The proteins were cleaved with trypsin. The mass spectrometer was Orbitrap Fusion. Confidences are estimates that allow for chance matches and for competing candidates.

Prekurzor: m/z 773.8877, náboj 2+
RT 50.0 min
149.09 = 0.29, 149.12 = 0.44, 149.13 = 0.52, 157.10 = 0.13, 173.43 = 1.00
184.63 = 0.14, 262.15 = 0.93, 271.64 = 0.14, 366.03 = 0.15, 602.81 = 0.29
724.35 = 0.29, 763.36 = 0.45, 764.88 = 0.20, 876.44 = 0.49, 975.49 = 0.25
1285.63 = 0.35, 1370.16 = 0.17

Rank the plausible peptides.
VGADTQVIKEEDSR (0.99)

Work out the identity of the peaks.
  262.15 y2
  876.44 y7
  763.36 y6
  1285.63 b12
  724.35 y13(2+)
  602.81 y10(2+)
  975.49 y8
  764.88 precursor-18(2+)
  157.10 b2